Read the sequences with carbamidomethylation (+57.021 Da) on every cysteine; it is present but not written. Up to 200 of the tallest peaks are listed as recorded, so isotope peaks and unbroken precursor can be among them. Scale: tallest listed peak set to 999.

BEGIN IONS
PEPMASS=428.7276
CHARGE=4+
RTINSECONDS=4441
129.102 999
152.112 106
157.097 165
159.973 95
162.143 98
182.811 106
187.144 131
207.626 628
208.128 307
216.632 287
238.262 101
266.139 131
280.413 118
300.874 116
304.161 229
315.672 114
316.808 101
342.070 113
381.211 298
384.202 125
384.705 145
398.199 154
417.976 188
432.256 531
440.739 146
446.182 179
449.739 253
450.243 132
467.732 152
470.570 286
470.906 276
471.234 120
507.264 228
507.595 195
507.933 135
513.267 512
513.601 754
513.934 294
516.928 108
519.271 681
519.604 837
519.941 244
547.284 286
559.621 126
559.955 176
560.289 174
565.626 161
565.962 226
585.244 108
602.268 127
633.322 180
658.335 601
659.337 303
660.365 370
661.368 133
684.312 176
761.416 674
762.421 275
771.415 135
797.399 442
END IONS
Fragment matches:
m/z 152.112: y2++
m/z 432.256: y3+
m/z 216.632: y3++
m/z 547.284: y4+
m/z 660.365: y5+
m/z 761.416: y6+
m/z 381.211: y6++
m/z 449.739: y7++
m/z 519.271: y12+++
m/z 157.097: b1+
m/z 602.268: b4+
m/z 470.570: b11+++
m/z 207.626: y3-H2O++
m/z 440.739: y7-H2O++
m/z 585.244: b4-NH3+
m/z 684.312: b5-NH3+
m/z 797.399: b6-NH3+
m/z 467.732: b7-NH3++
m/z 129.102: a1+
m/z 446.182: int(CRE)
m/z 208.128: y3-H2O++ iso1
m/z 450.243: y7++ iso1
m/z 470.906: b11+++ iso1
m/z 519.604: y12+++ iso1
m/z 519.941: y12+++ iso2
m/z 661.368: y5+ iso1
m/z 762.421: y6+ iso1
Best candidate: [Carbamyl]-LCREVLHTLDERK
Match confidence: likely
Neutral mass: 1710.881 Da

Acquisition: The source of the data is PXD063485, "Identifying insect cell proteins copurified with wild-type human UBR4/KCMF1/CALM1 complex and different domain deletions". Species of origin: Trichoplusia ni. The sample: strain: High Five cells; material: purified recombinant human UBR4/KCMF1/CALM1 complex with copurified insect proteins; extract: HisTrap affinity and size-exclusion purification. Proteins were subjected to digestion with trypsin. The instrument was Orbitrap Exploris 480, and the fragmentation method was HCD.